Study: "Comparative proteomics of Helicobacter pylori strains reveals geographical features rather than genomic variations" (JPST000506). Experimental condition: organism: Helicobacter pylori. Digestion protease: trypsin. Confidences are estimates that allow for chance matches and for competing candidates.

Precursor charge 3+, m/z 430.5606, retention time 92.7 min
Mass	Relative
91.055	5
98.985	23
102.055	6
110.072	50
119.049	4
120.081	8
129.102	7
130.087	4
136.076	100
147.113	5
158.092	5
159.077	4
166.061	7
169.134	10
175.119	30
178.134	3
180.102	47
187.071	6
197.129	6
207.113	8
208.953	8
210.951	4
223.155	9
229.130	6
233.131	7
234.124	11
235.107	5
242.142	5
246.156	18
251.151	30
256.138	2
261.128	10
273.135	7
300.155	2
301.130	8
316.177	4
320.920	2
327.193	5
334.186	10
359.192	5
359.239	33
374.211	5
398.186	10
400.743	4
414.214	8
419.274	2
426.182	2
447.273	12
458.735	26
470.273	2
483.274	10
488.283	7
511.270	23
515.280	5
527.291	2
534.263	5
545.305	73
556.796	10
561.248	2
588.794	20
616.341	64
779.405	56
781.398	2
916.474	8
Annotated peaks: 175.119 -> y1, 246.156 -> y2, 359.239 -> y3, 488.283 -> y4, 545.305 -> y5, 616.341 -> y6, 779.405 -> y7, 458.735 -> y8(2+), 515.280 -> y9(2+), 588.794 -> y10(2+), 261.128 -> b2, 374.211 -> b3, 511.270 -> b4, 256.138 -> b4(2+), 158.092 -> y1-17, 229.130 -> y2-17, 470.273 -> y4-18, 527.291 -> y5-18, 556.796 -> y10-64(2+), 197.129 -> b2-64, 447.273 -> b4-64, 233.131 -> a2, 483.274 -> a4, 159.077 -> internal GE-28, 187.071 -> internal GE, 207.113 -> internal YA-28, 223.155 -> internal LH-28, 235.107 -> internal YA, 251.151 -> internal LH, 273.135 -> internal HY-28, 300.155 -> internal GEL, 301.130 -> internal HY, 398.186 -> internal M(+15.99)LH, 414.214 -> internal LHY, 561.248 -> internal M(+15.99)LHY, 102.055 -> immonium E, 110.072 -> immonium H, 136.076 -> immonium Y
Peptide call: LM(+15.99)LHYAGELAR (firm)
Modified residues: oxidation on M2 | Calculated monoisotopic mass: 1288.6598 Da | Mass error: +0.1 ppm | Explained intensity: 77% | Cleavages seen: 10 of 10 | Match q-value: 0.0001